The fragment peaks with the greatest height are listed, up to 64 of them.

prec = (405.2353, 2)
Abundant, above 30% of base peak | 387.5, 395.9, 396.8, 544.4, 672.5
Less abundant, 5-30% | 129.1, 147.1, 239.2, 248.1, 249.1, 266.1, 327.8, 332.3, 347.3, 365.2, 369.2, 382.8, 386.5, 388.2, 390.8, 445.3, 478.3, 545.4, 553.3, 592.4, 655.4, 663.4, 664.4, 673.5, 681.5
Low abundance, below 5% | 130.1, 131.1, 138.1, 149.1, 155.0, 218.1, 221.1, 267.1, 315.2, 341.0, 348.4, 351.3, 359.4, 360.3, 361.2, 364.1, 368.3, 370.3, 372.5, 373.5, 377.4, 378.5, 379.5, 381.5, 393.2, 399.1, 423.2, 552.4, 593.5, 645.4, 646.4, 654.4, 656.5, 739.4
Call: HQVLNAK - 99%
Modifications: none
Chemical formula: C35H60N12O10
Theoretical neutral mass: 808.4555 Da
Mass error: +0.6 ppm
Explained intensity: 58%
Backbone bonds with an ion: 6 of 6
Fragment matches: 129.1: y(1)-H2O, 147.1: y(1), 218.1: y(2), 248.1: b(2)-H2O, 249.1: b(2)-NH3, 266.1: b(2), 315.2: y(3)-NH3, 332.3: y(3), 347.3: b(3)-H2O, 365.2: b(3), 395.9: precursor-H2O++, 445.3: y(4), 478.3: b(4), 544.4: y(5), 545.4: y(5) M+1, 592.4: b(5), 593.5: b(5) M+1, 645.4: b(6)-H2O, 646.4: b(6)-NH3, 654.4: y(6)-H2O, 655.4: y(6)-NH3, 656.5: y(6)-NH3 M+1, 663.4: b(6), 664.4: b(6) M+1, 672.5: y(6), 673.5: y(6) M+1

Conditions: The sample was prepared from Clostridioides difficile 630. Experimental condition: strain: 630Δerm; material: cells; extract: cytosolic protein fraction; medium: brain heart infusion (BHI) complex medium; time: early stationary phase; internal standard: 15N-labelled cells grown on 15N-CDCM. Proteolysis was carried out with trypsin. The fragmentation method was CID, and the measurements were made on LTQ Orbitrap Velos. Fragments were measured at unit resolution, so match them within 0.5 m/z.